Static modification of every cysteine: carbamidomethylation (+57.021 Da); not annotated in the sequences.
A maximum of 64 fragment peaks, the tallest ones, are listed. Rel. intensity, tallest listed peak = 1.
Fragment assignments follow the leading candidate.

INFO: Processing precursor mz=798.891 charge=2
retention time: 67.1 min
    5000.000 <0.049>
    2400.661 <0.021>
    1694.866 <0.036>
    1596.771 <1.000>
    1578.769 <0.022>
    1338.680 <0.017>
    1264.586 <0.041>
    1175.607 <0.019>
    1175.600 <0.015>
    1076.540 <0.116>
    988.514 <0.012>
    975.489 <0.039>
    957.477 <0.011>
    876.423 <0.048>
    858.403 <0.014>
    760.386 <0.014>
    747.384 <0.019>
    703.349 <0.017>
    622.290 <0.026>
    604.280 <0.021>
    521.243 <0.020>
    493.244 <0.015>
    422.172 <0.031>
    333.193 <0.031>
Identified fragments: 333.193 y2, 747.384 y5, 876.423 y6, 975.489 y7, 1076.540 y8, 1175.607 y9, 1338.680 y10, 422.172 b3, 521.243 b4, 622.290 b5, 1264.586 b10, 858.403 y6-H2O, 957.477 y7-H2O, 604.280 b5-H2O, 703.349 b6-H2O, 493.244 a4, 1596.771 p
Likeliest peptide: (pyro)-QFYVTVEREEWK
Chance of being right: 99%
Elemental formula: C75H105N17O22 | Cleavages seen: 7 of 11 | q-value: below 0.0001 | Residues the ladder does not order: Q1-F2, R8-E10, W11-K12

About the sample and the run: Sample species: Adineta vaga. Conditions of this sample: material: whole animal soluble protein extract. Digested with trypsin. These spectra were measured on timsTOF Pro.